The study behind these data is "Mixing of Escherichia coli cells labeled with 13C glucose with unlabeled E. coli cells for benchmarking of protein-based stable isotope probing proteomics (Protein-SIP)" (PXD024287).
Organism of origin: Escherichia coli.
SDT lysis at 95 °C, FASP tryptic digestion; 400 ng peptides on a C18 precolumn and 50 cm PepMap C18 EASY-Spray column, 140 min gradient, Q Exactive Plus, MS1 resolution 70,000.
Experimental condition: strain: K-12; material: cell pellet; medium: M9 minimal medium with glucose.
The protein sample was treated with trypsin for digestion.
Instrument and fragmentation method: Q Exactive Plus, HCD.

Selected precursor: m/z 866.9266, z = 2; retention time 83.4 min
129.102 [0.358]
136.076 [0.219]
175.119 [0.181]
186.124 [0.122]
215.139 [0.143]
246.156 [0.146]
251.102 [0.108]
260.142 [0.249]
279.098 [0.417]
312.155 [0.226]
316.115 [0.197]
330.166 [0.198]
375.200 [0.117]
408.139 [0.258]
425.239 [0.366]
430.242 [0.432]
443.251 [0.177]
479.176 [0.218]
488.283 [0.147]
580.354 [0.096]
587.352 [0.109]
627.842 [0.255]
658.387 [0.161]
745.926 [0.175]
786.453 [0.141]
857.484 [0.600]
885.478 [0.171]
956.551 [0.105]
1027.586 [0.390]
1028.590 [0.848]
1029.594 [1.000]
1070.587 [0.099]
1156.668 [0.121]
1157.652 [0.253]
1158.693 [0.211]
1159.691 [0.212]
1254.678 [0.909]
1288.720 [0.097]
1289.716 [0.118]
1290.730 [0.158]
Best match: YDEAPSNVAQAVIEAR 99%
PTMs: none
Elemental formula: C74H117N21O27
Calculated mass: 1731.8428 Da
Mass error: -2.4 ppm
Intensity explained: 42%
Cleavages seen: 13 of 15
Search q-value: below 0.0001
Protein's organism: Escherichia coli
Precursor neutral mass: 1731.839 Da
Order not fixed by the main ion series: Y1-D2, P5-S6
Annotated peaks: 136.076 = imm Y, 175.119 = y1, 246.156 = y2, 251.102 = a2, 279.098 = b2, 316.115 = internal DEA, 375.200 = y3, 408.139 = b3, 479.176 = b4, 488.283 = y4, 587.352 = y5, 627.842 = y12^2+, 658.387 = y6, 786.453 = y7, 857.484 = y8, 956.551 = y9, 1070.587 = y10, 1254.678 = y12